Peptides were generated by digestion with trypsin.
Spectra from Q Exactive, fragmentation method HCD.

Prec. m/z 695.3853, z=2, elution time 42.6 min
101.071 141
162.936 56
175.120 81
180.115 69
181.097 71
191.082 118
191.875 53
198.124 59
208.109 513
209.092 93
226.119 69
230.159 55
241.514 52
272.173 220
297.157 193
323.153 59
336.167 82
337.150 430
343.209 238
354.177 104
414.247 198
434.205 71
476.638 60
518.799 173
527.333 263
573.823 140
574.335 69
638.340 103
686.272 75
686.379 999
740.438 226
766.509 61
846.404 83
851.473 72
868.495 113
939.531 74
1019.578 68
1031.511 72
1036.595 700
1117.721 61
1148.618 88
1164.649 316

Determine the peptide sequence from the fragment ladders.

Precursor m/z = 695.3853, charge = 2+, neutral mass = 1388.756 Da.

y series | from C-terminus | start H2O + H+ (19.018):
y1 175.120: +156.102 = R
y2 272.173: +97.053 = P
y3 343.209: +71.036 = A
y4 414.247: +71.038 = A
y5 527.333: +113.086 = L/I
y7 740.438: +213.105 = a gap that may be G + R, or N + V (this step gives no order)
y8 868.495: +128.057 = Q
y9 939.531: +71.036 = A
y10 1036.595: +97.064 = P
y11 1164.649: +128.054 = Q
MH+ exceeds the last y ion by 225.11, corresponding to a gap that may be P + Q (this step gives no order)

b ions in order from the N-terminus, measured from a proton (1.007):
b2 226.119: +225.112 = a gap that may be P + Q (this step gives no order)
b3 354.177: +128.058 = Q

Together the steps give <gap 225.112>QPAQ<gap 213.105>LAAPR, with each open stretch written as its mass. I and L are not distinguished.

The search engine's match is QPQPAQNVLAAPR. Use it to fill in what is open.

QP weighs 225.111, for the gap of 225.112.
NV weighs 213.111, for the gap of 213.105.
Its calculated mass is 1388.752 Da, and the precursor gives 1388.756.

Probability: 99%
Peak annotations: a_1 at 101.07, y_1 at 175.12, a_2 at 198.12, b_2-18 at 208.11, b_2-17 at 209.09, b_2 at 226.12, y_2 at 272.17, int QPA at 297.16, b_3-18 at 336.17, b_3-17 at 337.15, y_3 at 343.21, b_3 at 354.18, y_4 at 414.25, b_4-17 at 434.21, y_10^2 at 518.80, y_5 at 527.33, precursor-18^2 at 686.38, y_7 at 740.44, b_8-17 at 846.40, y_8-17 at 851.47, y_8 at 868.50, y_9 at 939.53, y_10-17 at 1019.58, y_10 at 1036.60, y_11 at 1164.65